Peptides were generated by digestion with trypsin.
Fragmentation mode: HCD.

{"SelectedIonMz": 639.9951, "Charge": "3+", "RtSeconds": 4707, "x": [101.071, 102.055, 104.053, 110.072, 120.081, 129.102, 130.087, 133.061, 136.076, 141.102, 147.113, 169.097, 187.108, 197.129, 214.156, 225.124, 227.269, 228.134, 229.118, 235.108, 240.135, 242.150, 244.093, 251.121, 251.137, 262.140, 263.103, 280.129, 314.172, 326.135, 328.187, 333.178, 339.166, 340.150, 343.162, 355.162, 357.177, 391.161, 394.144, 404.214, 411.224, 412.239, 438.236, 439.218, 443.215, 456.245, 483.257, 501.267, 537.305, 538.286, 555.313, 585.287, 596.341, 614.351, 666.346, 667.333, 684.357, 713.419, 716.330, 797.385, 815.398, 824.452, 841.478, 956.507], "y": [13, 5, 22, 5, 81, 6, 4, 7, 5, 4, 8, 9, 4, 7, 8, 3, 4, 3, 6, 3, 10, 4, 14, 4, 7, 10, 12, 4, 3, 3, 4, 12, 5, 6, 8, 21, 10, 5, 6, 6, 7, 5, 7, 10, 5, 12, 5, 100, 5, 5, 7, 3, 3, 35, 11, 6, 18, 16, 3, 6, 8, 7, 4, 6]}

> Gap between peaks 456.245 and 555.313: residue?
Gap 99.068: valine (V), residue mass 99.068.

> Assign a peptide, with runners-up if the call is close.
1. QIDVVEMFDQVIPAADK - almost certain

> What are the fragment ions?
- a1, 101.07
- imm E, 102.06
- imm M, 104.05
- imm F, 120.08
- y1-H2O, 129.10
- y1-NH3, 130.09
- int(PA-CO), 141.10
- y1, 147.11
- int(PA), 169.10
- a2, 214.16
- b2-NH3, 225.12
- int(QV), 228.13
- int(ID), 229.12
- int(FD-CO), 235.11
- int(PAA), 240.14
- b2, 242.15
- int(DQ), 244.09
- y5++, 251.14
- y2, 262.14
- int(FD), 263.10
- int(DVV), 314.17
- int(IDV), 328.19
- y3, 333.18
- b3-H2O, 339.17
- b3-NH3, 340.15
- int(DQV), 343.16
- int(PAAD), 355.16
- b3, 357.18
- int(FDQ), 391.16
- int(MFD), 394.14
- y4, 404.21
- y8-H2O++, 412.24
- b4-H2O, 438.24
- b4-NH3, 439.22
- int(DVVE), 443.22
- b4, 456.25
- y5-H2O, 483.26
- y5, 501.27
- b5-H2O, 537.31
- b5-NH3, 538.29
- b5, 555.31
- y6-H2O, 596.34
- y6, 614.35
- b6-H2O, 666.35
- b6-NH3, 667.33
- b6, 684.36
- y7, 713.42
- b7-H2O, 797.39
- b7, 815.40
- y8-NH3, 824.45
- y8, 841.48
- y9, 956.51

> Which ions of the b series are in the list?
b2, b3, b4, b5, b6 and b7.